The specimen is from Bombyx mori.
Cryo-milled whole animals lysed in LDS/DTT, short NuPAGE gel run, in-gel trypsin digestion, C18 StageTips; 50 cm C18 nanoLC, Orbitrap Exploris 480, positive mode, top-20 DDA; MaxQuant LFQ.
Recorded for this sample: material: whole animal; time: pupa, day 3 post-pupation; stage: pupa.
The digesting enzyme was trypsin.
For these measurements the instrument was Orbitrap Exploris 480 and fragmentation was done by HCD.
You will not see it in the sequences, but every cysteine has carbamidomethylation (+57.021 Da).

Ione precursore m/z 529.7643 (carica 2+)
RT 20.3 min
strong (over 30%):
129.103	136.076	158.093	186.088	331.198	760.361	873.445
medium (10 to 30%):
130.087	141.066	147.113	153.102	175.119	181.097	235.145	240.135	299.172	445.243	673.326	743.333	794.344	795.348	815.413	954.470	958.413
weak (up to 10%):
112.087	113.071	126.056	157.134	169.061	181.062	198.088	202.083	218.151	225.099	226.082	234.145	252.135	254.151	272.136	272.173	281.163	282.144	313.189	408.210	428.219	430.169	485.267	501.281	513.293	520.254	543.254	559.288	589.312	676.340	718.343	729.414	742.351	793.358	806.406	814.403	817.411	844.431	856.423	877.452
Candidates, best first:
1. NAISNNNPSK | 0.99
Mods: none
Theoretical neutral mass: 1057.5152 Da
What each peak is:
147.113 y1 +K
234.145 y2 +S
331.198 y3 +P
445.243 y4 +N
559.288 y5 +N
673.326 y6 +N
760.361 y7 +S
873.445 y8 +I
186.088 b2 +NA
299.172 b3 +I
129.103 y1-H2O
130.087 y1-NH3
313.189 y3-H2O
428.219 y4-NH3
742.351 y7-H2O
743.333 y7-NH3
856.423 y8-NH3
169.061 b2-NH3
281.163 b3-H2O
282.144 b3-NH3
158.093 a2
202.083 int. SN
430.169 int. SNNN